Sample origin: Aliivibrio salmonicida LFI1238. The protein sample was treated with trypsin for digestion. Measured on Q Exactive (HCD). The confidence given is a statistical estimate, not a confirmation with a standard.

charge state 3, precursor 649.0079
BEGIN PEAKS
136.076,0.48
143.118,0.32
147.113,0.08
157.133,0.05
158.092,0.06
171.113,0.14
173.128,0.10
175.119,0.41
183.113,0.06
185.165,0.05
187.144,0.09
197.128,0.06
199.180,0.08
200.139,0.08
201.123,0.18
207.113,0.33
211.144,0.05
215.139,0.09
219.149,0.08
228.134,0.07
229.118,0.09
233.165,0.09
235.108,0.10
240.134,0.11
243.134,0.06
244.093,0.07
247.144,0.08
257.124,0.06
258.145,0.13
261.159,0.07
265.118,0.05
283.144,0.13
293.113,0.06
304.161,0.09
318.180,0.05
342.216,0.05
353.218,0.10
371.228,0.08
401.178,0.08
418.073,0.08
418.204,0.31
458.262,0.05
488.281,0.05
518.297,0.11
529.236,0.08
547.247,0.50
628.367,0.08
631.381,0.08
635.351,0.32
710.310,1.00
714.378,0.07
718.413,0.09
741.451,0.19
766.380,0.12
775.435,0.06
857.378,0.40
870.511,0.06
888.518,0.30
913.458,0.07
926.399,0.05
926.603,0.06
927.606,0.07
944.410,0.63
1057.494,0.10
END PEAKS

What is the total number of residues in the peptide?
16 residues.

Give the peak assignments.
y1 = 175.119, y2 = 304.161, y3 = 418.204, y4 = 547.247, y5 = 710.310, y6 = 857.378, y7 = 944.410, y8 = 1057.494, b2 = 171.113, b3 = 258.145, b4 = 371.228, b6 = 628.367, b7 = 741.451, b8 = 888.518, y1-NH3 = 158.092, y3-NH3 = 401.178, y4-H2O = 529.236, y4-H2O(2+) = 265.118, y7-H2O = 926.399, b3-H2O = 240.134, b4-H2O = 353.218, b8-H2O = 870.511, a2 = 143.118, int LS-CO = 173.128, int LS-H2O = 183.113, int LS = 201.123, int SF-CO = 207.113, int EL-CO = 215.139, int LF-CO = 233.165, int SF = 235.108, int EL = 243.134, int EN = 244.093, int LF = 261.159, int YE = 293.113, int SLKE = 458.262, int KELF = 518.297, immonium Y = 136.076

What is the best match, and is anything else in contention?
GLSLKELFLSFYENER - 99%

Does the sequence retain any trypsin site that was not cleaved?
n = 1; after K5.

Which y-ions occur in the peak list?
y1, y2, y3, y4, y5, y6, y7 and y8.

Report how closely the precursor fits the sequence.
The calculated m/z is 649.0070, so the error is +1.3 ppm.

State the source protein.
Uncharacterized protein (VSAL_p320_07, B6ET50), residues 61 to 76.